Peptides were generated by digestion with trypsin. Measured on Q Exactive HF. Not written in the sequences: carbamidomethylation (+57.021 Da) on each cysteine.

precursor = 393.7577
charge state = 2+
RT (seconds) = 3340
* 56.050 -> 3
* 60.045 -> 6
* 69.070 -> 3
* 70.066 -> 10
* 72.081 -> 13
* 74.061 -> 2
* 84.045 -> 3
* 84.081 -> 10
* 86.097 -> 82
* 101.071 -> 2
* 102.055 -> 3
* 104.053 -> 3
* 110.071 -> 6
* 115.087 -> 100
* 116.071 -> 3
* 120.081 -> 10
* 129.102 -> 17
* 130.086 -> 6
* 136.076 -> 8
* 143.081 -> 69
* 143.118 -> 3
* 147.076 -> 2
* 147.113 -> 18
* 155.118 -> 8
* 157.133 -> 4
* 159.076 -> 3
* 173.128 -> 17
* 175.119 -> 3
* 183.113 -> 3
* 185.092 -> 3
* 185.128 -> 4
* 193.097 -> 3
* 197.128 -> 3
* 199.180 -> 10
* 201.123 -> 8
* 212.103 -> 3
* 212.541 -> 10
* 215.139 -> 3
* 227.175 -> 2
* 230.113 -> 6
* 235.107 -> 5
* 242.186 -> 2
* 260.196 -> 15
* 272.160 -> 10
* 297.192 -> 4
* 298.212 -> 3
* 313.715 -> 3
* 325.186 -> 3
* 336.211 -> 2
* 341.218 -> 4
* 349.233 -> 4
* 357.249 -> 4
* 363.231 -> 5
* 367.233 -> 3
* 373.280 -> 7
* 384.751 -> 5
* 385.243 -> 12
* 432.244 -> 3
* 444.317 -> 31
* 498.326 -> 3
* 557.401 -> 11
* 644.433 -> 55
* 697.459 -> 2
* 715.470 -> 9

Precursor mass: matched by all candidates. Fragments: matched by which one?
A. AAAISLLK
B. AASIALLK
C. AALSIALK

Final answer: B, AASIALLK. Matched b and y ions per candidate: 6 for A, 9 for B and 6 for C.

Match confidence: 99%
Fragment matches:
- a2, 115.087
- L/I immonium, 86.097
- b2, 143.081
- y6, 644.433
- y4, 444.317
- y1, 147.113
- internal SI-CO, 173.128
- y1-H2O, 129.102
- y2, 260.196
- parent-NH3^2, 385.243
- y5, 557.401
- internal LL-CO, 199.180
- K-NH3 immonium, 84.081
- internal ASI, 272.160
- y7, 715.470
- internal SI, 201.123
- y3, 373.280
- S immonium, 60.045
- b3, 230.113
- y1-NH3, 130.086
- parent-H2O^2, 384.751
- internal IA-CO, 157.133
- internal IA, 185.128
- y7-H2O^2, 349.233
- internal SI-H2O, 183.113
- y6-H2O^2, 313.715
- internal AS, 159.076
- internal IAL, 298.212
- b4-H2O, 325.186
- b3-H2O, 212.103
- internal LL, 227.175
- y7-H2O, 697.459
- y2-H2O, 242.186